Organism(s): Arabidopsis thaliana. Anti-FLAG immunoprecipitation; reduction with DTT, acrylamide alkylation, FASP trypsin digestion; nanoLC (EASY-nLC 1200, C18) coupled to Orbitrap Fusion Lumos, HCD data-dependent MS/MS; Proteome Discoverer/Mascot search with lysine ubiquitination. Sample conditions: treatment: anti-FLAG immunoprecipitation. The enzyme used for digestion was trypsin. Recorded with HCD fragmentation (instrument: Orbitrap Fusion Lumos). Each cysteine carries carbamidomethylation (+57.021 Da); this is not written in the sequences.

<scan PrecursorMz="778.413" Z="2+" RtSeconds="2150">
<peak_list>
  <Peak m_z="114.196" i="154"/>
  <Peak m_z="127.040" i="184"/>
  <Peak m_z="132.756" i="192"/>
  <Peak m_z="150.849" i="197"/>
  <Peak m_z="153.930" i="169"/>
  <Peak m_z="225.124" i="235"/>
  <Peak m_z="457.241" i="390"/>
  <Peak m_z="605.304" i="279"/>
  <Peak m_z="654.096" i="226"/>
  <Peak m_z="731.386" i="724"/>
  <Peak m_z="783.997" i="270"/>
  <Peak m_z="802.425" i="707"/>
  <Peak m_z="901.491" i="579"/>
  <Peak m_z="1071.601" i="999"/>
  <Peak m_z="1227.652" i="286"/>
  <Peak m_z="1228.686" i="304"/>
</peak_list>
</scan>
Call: SPGSGVGLVAPSPQFR
Chance of being right: 90%
Mods: none
Elemental formula: C69H110N20O21
Monoisotopic mass: 1554.8154 Da
Explained intensity: 51%
Bond coverage: 4 of 15
Fragment annotation:
- 731.39: y6
- 802.43: y7
- 901.49: y8
- 1071.60: y10